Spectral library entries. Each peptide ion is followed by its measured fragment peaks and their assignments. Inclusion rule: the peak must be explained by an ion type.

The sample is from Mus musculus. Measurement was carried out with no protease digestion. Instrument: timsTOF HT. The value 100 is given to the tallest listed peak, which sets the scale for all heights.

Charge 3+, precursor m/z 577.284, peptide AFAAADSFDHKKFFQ
191.12 [3.70] [a_2]
290.15 [8.01] [b_3]
294.15 [13.24] [y_2]
361.19 [5.11] [b_4]
417.74 [3.10] [y_6(2+)]
569.31 [9.91] [y_4]
571.61 [3.67] [precursor-NH3(3+)]
583.29 [9.14] [y_9-H2O(2+)]
592.30 [8.14] [y_9(2+)]
641.31 [8.26] [y_10-NH3(2+)]
649.81 [9.99] [y_10(2+)]
676.33 [5.08] [y_11-H2O(2+)]
685.33 [22.63] [y_11(2+)]
697.40 [4.39] [y_5]
711.85 [3.10] [y_12-H2O(2+)]
712.33 [4.39] [y_12-NH3(2+)]
720.85 [40.62] [y_12(2+)]
747.36 [6.32] [y_13-H2O(2+)]
756.37 [92.43] [y_13(2+)]
756.87 [100.00] [y_13(2+) M+1]
829.90 [2.94] [y_14(2+)]
830.40 [4.39] [y_14(2+) M+1]
834.47 [6.93] [y_6]
Estimated confidence: very strong, 99%

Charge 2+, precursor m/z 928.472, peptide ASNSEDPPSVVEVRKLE
255.11 [4.62] [b_3-H2O]
282.15 [4.62] [int. PPS]
342.14 [2.27] [b_4-H2O]
471.19 [3.40] [b_5-H2O]
489.20 [11.69] [b_5]
545.34 [12.21] [y_4]
586.21 [5.84] [b_6-H2O]
587.19 [3.05] [b_6-NH3]
604.22 [97.45] [b_6]
626.87 [100.00] [y_11(2+)]
644.41 [16.49] [y_5]
684.37 [3.49] [y_12(2+)]
756.42 [3.66] [y_6-NH3]
773.46 [13.26] [y_6]
849.43 [2.62] [y_15(2+)]
849.93 [4.19] [y_15(2+) M+1]
855.49 [8.38] [y_7-NH3]
872.52 [2.97] [y_7]
919.47 [11.08] [precursor-H2O(2+)]
919.96 [24.78] [precursor-NH3(2+)]
966.41 [4.71] [b_10-H2O]
984.42 [4.36] [b_10]
1155.69 [3.23] [y_10]
1252.73 [19.11] [y_11]
Estimated confidence: very strong, 99%

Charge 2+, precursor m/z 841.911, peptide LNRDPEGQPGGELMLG
245.13 [7.66] [int. LM]
320.16 [10.98] [y_3]
384.24 [11.09] [b_3]
499.26 [7.27] [b_4]
544.28 [4.06] [y_5-H2O]
552.26 [4.06] [b_11-H2O(2+)]
585.27 [7.61] [int. PGGELM]
596.31 [5.09] [b_5]
616.79 [7.78] [b_12-H2O(2+)]
625.80 [33.53] [b_12(2+)]
626.29 [37.00] [b_12(2+) M+1]
673.82 [16.19] [b_13-NH3(2+)]
682.34 [66.42] [b_13(2+)]
725.36 [22.65] [b_6]
739.34 [16.13] [b_14-NH3(2+)]
747.85 [64.80] [b_14(2+)]
773.39 [100.00] [y_8]
776.37 [3.77] [y_15-H2O(2+)]
782.38 [4.86] [b_7]
795.39 [5.26] [b_15-H2O(2+)]
804.40 [53.71] [b_15(2+)]
883.43 [4.98] [y_9-H2O]
910.44 [86.60] [b_8]
958.46 [4.69] [y_10]
1363.66 [4.29] [b_13]
1364.67 [5.15] [b_13 M+1]
Estimated confidence: very strong, 99%

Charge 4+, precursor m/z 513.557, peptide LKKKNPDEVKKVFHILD
412.75 [10.88] [b_7(2+)]
436.25 [12.37] [y_7(2+)]
498.37 [13.55] [b_4]
564.67 [70.21] [b_14(3+)]
565.01 [100.00] [b_14(3+) M+1]
602.37 [18.59] [b_15(3+)]
602.70 [27.78] [b_15(3+) M+1]
612.42 [15.93] [b_5]
644.34 [20.97] [y_5]
646.71 [15.43] [y_16(3+)]
663.37 [12.37] [y_11-NH3(2+)]
720.41 [10.28] [y_12(2+)]
743.40 [22.16] [y_6]
777.42 [12.56] [y_13(2+)]
832.46 [10.68] [y_14-H2O(2+)]
846.51 [12.07] [b_14(2+)]
Estimated confidence: very strong, 99%

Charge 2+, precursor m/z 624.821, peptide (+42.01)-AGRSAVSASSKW
316.17 [19.37] [y_2-NH3]
333.19 [31.68] [y_2]
336.18 [22.53] [b_7(2+)]
362.69 [23.59] [b_8-H2O(2+)]
372.20 [19.01] [int. GRSA]
374.20 [16.90] [int. ASSK]
414.21 [28.87] [b_4]
449.72 [40.85] [b_10-H2O(2+)]
485.25 [34.51] [b_5]
507.25 [18.65] [y_4]
513.77 [22.88] [b_11-H2O(2+)]
522.77 [18.31] [b_11(2+)]
567.29 [44.37] [b_6-NH3]
584.31 [88.74] [b_6]
616.32 [23.24] [precursor-NH3(2+)]
665.34 [34.86] [y_6]
671.34 [60.55] [b_7]
724.38 [61.98] [b_8-H2O]
742.38 [31.68] [b_8]
829.43 [70.44] [b_9]
898.43 [28.52] [b_10-H2O]
916.44 [100.00] [b_10]
922.46 [19.01] [y_9]
1044.54 [17.61] [b_11]
Estimated confidence: very strong, 99%